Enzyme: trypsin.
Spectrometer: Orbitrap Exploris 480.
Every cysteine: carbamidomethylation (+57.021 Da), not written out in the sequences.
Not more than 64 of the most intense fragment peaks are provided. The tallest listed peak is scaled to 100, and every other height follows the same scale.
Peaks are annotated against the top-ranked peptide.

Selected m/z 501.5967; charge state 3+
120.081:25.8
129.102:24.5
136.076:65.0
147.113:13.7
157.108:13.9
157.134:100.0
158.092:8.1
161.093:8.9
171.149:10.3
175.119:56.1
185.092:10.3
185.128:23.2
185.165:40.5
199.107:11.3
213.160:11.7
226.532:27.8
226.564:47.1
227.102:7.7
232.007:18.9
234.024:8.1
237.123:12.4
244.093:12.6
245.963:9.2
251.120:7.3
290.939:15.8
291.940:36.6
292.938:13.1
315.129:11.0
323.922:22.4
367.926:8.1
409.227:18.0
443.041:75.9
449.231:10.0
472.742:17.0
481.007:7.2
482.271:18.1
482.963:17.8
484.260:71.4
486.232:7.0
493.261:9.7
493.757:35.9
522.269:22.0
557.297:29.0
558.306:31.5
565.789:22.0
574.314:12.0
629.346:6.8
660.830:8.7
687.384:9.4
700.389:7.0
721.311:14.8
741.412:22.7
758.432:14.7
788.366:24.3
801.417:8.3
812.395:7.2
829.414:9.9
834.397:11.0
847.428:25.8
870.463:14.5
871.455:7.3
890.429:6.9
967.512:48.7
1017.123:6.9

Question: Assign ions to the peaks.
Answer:
  175.119 y1 +R
  409.227 y3 +PH
  741.412 y6 +GFK
  870.463 y7 +E
  967.512 y8 +P
  484.260 y8++
  565.789 y9++ +Y
  185.128 b2 +AI
  157.108 y1-H2O
  158.092 y1-NH3
  157.134 a2
  120.081 imm. F
  136.076 imm. Y

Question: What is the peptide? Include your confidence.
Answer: AISTYPEGFKPHR
How sure: near certain

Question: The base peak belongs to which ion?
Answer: The peak at m/z 157.134 comes from a2, that is, the first 2 residues (AI), charge 1+, minus CO.

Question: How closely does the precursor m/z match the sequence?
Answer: The mass error is +0.3 ppm, as the calculated m/z is 501.5965.

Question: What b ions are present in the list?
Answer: b2.

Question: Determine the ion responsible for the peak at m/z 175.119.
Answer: m/z 175.119, ion y1, the last residue (R), charge 1+.